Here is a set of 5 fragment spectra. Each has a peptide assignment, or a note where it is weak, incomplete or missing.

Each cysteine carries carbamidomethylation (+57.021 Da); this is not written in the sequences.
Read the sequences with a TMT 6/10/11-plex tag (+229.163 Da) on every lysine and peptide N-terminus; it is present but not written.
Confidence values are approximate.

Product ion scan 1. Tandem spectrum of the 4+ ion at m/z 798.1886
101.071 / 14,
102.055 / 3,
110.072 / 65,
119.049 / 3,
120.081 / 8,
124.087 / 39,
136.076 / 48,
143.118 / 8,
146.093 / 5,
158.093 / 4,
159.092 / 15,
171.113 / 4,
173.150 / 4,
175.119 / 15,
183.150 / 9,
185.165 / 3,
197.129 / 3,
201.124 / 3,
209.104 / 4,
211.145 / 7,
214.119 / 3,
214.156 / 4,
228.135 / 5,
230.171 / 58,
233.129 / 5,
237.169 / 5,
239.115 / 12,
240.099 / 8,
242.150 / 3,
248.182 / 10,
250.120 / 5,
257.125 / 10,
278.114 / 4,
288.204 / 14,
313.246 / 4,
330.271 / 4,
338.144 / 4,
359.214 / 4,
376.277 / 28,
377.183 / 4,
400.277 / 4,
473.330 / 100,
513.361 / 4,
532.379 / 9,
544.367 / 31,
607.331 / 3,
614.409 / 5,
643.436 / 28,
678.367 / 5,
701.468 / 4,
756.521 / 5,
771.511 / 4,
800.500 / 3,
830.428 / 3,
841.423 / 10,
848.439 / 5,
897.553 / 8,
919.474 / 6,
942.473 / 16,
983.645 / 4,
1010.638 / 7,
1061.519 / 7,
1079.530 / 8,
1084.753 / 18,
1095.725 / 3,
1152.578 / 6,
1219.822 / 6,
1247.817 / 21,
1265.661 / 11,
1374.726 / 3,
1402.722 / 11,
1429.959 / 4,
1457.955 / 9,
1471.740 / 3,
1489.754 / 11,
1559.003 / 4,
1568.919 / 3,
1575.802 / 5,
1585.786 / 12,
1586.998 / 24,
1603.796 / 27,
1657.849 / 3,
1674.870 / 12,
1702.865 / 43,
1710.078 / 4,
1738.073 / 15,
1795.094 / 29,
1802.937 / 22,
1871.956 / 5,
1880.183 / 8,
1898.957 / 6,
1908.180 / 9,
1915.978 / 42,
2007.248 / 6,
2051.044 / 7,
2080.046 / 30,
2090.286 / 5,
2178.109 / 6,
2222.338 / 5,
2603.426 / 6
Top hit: ETFASTASQLHSNVVNYVQQIVAPK
Confidence: 0.99
Other contenders: none
Identified fragments: 101.071 [imm(Q)]; 102.055 [imm(E)]; 110.072 [imm(H)]; 120.081 [imm(F)]; 136.076 [imm(Y)]; 143.118 [int VA-CO]; 171.113 [int VA]; 214.119 [int NV]; 214.156 [int QL-CO]; 228.135 [int VQ]; 230.171 [intact tag]; 237.169 [y(2)^2]; 242.150 [int QL]; 250.120 [int NY-CO]; 257.125 [int QQ]; 278.114 [int NY]; 359.214 [b(1)]; 376.277 [y(1)]; 377.183 [int VNY]; 473.330 [y(2)]; 544.367 [y(3)]; 607.331 [b(3)]; 643.436 [y(4)]; 678.367 [b(4)]; 756.521 [y(5)]; 848.439 [b(6)-H2O]; 919.474 [b(7)-H2O]; 1152.578 [b(9)]; 1265.661 [b(10)]; 1374.726 [a(11)]; 1402.722 [b(11)]; 1471.740 [b(12)-H2O]; 1489.754 [b(12)]; 1575.802 [a(13)]; 1585.786 [b(13)-H2O]; 1603.796 [b(13)]; 1674.870 [a(14)]; 1702.865 [b(14)]; 1898.957 [b(16)-NH3]; 1915.978 [b(16)]; 2178.109 [b(18)]

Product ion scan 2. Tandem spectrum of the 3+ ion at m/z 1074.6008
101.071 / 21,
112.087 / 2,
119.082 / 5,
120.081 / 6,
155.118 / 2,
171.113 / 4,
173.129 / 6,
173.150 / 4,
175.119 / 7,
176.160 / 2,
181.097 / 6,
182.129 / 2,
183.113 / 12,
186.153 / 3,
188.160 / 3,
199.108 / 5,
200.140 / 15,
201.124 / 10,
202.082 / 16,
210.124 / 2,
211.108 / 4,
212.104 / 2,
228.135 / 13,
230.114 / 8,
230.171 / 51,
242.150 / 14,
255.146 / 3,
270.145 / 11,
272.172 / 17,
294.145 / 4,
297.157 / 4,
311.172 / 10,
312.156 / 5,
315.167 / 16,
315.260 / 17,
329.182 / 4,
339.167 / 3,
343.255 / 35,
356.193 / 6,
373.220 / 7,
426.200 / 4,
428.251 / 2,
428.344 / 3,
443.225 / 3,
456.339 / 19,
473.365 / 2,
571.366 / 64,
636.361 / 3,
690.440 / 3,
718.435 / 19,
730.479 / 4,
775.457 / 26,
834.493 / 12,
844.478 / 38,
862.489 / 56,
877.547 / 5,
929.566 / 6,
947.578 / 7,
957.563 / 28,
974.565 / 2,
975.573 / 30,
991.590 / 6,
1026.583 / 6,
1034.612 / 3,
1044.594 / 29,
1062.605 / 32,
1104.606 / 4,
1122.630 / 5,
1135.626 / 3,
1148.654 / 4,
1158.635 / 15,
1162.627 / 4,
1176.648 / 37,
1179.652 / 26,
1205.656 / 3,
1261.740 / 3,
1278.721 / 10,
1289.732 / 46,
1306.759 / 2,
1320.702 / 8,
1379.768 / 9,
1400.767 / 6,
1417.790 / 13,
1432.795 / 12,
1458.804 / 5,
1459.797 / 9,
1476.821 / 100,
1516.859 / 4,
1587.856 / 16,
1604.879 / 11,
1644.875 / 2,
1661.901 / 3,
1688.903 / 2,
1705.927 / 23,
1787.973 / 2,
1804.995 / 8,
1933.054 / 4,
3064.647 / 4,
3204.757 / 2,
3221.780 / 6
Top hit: LLDFGSLSNLQVTQPTVGMNFKTPR
Confidence: 0.99
Other contenders: none
Identified fragments: 101.071 [imm(Q)]; 112.087 [imm(R-NH3)]; 120.081 [imm(F)]; 171.113 [int PT-CO]; 173.129 [int SL-CO]; 175.119 [y(1)]; 181.097 [int PT-H2O]; 183.113 [int SL-H2O]; 199.108 [int PT]; 200.140 [int NL-CO]; 201.124 [int SL]; 202.082 [int SN]; 212.104 [int TQ-H2O]; 228.135 [int NL]; 230.114 [int TQ]; 230.171 [intact tag]; 242.150 [int LQ]; 255.146 [y(2)-NH3]; 272.172 [y(2)]; 297.157 [int LSN-H2O]; 311.172 [int QVT-H2O]; 315.167 [int LSN]; 315.260 [a(1)]; 329.182 [int QVT]; 343.255 [b(1)]; 356.193 [y(3)-NH3]; 373.220 [y(3)]; 428.251 [int LSNL]; 428.344 [a(2)]; 443.225 [int SNLQ]; 456.339 [b(2)]; 571.366 [b(3)]; 690.440 [a(4)]; 718.435 [b(4)]; 730.479 [y(4)]; 775.457 [b(5)]; 834.493 [a(6)]; 844.478 [b(6)-H2O]; 862.489 [b(6)]; 877.547 [y(5)]; 947.578 [a(7)]; 957.563 [b(7)-H2O]; 974.565 [y(6)-NH3]; 975.573 [b(7)]; 991.590 [y(6)]; 1034.612 [a(8)]; 1044.594 [b(8)-H2O]; 1062.605 [b(8)]; 1122.630 [y(7)]; 1148.654 [a(9)]; 1158.635 [b(9)-H2O]; 1162.627 [y(8)-NH3]; 1176.648 [b(9)]; 1179.652 [y(8)]; 1261.740 [a(10)]; 1278.721 [y(9)]; 1289.732 [b(10)]; 1379.768 [y(10)]; 1400.767 [b(11)-NH3]; 1417.790 [b(11)]; 1458.804 [y(11)-H2O]; 1459.797 [y(11)-NH3]; 1476.821 [y(11)]; 1516.859 [b(12)]; 1587.856 [y(12)-NH3]; 1604.879 [y(12)]; 1688.903 [y(13)-NH3]; 1705.927 [y(13)]; 1787.973 [y(14)-NH3]; 1804.995 [y(14)]; 1933.054 [y(15)]; 3221.780 [p]

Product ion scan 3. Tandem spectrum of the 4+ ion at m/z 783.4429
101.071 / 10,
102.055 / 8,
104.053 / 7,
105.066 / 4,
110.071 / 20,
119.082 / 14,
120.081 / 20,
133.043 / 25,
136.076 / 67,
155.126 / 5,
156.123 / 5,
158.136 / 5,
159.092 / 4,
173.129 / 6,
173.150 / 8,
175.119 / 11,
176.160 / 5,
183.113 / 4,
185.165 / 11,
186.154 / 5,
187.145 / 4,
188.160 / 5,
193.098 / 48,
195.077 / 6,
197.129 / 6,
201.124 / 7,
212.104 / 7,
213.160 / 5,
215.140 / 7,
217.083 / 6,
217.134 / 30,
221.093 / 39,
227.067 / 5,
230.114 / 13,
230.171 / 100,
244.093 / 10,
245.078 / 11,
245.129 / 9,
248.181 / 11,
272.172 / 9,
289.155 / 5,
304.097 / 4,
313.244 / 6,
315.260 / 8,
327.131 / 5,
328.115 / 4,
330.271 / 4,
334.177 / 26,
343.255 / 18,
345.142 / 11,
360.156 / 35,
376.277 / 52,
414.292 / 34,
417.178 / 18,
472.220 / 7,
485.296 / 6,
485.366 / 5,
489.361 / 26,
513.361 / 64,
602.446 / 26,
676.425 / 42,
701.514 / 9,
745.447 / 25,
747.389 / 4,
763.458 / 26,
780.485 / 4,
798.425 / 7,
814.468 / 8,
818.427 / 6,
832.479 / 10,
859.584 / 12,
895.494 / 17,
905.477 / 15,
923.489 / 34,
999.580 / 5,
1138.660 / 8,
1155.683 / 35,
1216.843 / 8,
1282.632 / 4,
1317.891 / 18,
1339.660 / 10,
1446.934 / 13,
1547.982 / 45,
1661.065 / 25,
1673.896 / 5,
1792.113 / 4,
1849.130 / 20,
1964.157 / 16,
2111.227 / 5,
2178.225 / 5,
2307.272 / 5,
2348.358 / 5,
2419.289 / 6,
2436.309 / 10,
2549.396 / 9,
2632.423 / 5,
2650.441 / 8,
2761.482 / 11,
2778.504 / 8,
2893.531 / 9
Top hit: IAVYSCPFDGMITETKGTVLIK
Confidence: 0.99
Other contenders: none
Identified fragments: 102.055 [imm(E)]; 104.053 [imm(M)]; 120.081 [imm(F)]; 133.043 [imm(C(cam))]; 136.076 [imm(Y)]; 173.129 [int TV-CO]; 183.113 [int TV-H2O]; 185.165 [int VL-CO]; 187.145 [int IT-CO]; 197.129 [int IT-H2O]; 201.124 [int TV]; 213.160 [int VL]; 215.140 [int IT]; 217.134 [int PF-CO]; 230.171 [intact tag]; 245.129 [int PF]; 304.097 [int DGM]; 315.260 [a(1)]; 334.177 [int AVY]; 343.255 [b(1)]; 360.156 [int PFD]; 376.277 [y(1)]; 414.292 [b(2)]; 417.178 [int PFDG]; 485.366 [a(3)]; 489.361 [y(2)]; 513.361 [b(3)]; 602.446 [y(3)]; 676.425 [b(4)]; 701.514 [y(4)]; 745.447 [b(5)-H2O]; 763.458 [b(5)]; 859.584 [y(6)]; 895.494 [a(6)]; 905.477 [b(6)-H2O]; 923.489 [b(6)]; 1216.843 [y(7)]; 1282.632 [b(9)]; 1317.891 [y(8)]; 1339.660 [b(10)]; 1446.934 [y(9)]; 1547.982 [y(10)]; 1661.065 [y(11)]; 1792.113 [y(12)]; 1849.130 [y(13)]; 1964.157 [y(14)]; 2111.227 [y(15)]

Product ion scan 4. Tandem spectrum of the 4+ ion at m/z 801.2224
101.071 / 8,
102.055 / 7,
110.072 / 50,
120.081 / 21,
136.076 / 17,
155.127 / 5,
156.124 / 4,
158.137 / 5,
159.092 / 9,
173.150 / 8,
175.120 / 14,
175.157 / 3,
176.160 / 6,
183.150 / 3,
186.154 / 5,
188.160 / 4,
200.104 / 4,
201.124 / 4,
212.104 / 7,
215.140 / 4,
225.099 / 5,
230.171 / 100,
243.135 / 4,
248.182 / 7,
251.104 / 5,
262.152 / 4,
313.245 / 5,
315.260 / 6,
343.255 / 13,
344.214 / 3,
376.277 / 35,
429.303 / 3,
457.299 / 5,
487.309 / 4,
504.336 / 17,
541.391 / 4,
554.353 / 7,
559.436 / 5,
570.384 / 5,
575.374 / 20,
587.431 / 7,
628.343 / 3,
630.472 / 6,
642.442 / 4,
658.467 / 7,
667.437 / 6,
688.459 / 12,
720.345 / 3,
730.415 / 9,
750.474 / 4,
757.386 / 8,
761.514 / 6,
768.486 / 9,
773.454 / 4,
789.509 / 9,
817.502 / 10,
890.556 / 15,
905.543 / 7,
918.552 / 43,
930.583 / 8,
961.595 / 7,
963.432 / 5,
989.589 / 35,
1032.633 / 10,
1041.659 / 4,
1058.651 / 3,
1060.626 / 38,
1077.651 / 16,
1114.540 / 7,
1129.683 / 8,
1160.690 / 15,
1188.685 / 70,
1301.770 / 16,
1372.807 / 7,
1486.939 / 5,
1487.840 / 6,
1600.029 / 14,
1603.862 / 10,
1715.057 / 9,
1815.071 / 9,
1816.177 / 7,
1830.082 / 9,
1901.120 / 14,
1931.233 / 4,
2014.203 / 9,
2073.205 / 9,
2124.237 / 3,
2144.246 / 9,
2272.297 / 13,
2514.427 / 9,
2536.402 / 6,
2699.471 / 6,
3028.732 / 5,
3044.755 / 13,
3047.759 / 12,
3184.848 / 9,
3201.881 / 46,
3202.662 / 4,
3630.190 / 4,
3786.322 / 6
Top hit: KAMEAAQLADDLKAQLELAQK
Confidence: 0.99
Other contenders: none
Identified fragments: 101.071 [imm(Q)]; 102.055 [imm(E)]; 200.104 [int AQ]; 215.140 [int LE-CO]; 230.171 [intact tag]; 243.135 [int LE]; 376.277 [y(1)]; 429.303 [int KA]; 487.309 [y(2)-NH3]; 504.336 [y(2)]; 559.436 [a(1)]; 575.374 [y(3)]; 587.431 [b(1)]; 630.472 [a(2)]; 658.467 [b(2)]; 688.459 [y(4)]; 761.514 [a(3)]; 789.509 [b(3)]; 817.502 [y(5)]; 890.556 [a(4)]; 918.552 [b(4)]; 930.583 [y(6)]; 961.595 [a(5)]; 989.589 [b(5)]; 1032.633 [a(6)]; 1058.651 [y(7)]; 1060.626 [b(6)]; 1129.683 [y(8)]; 1160.690 [a(7)]; 1188.685 [b(7)]; 1301.770 [b(8)]; 1372.807 [b(9)]; 1486.939 [y(9)]; 1487.840 [b(10)]; 1600.029 [y(10)]; 1715.057 [y(11)]; 1830.082 [y(12)]; 1901.120 [y(13)]; 2014.203 [y(14)]; 2073.205 [b(13)]; 2124.237 [y(15)-H2O]; 2144.246 [b(14)]; 2272.297 [b(15)]; 2514.427 [b(17)]; 3201.881 [p]

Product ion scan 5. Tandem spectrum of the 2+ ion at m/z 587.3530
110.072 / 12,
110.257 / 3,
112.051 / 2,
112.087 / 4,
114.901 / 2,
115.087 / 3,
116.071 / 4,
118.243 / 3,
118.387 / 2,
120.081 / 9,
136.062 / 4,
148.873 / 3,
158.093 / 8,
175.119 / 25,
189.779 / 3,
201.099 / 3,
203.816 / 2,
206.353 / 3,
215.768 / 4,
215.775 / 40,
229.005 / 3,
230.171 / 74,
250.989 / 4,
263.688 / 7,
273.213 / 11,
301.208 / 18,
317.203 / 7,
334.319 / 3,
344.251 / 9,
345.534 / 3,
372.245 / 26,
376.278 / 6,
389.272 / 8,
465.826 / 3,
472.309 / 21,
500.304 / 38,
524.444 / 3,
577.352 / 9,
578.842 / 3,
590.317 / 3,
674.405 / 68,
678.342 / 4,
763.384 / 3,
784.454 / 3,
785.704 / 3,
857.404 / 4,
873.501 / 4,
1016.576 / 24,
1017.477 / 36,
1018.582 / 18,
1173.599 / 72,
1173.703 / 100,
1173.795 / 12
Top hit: AAQPGSGK
Confidence: 0.60
Other contenders: none
Identified fragments: 230.171 [intact tag]; 273.213 [a(1)]; 301.208 [b(1)]; 344.251 [a(2)]; 372.245 [b(2)]; 376.278 [y(1)]; 472.309 [a(3)]; 500.304 [b(3)]; 577.352 [y(4)]; 578.842 [p-NH3^2]; 674.405 [y(5)]; 784.454 [y(6)-H2O]; 873.501 [y(7)]; 1173.703 [p]

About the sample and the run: Organism of origin: Homo sapiens. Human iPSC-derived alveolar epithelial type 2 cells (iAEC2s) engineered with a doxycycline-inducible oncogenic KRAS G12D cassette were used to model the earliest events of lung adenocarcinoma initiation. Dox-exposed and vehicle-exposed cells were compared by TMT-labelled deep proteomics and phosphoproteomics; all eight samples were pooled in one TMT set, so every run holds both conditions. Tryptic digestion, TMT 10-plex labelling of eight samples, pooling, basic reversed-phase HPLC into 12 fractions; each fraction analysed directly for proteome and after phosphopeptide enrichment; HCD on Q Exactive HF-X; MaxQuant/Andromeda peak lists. For digestion, trypsin was used. The instrument used was Q Exactive HF-X. The software merged each recognised isotope cluster into one peak at charge 1.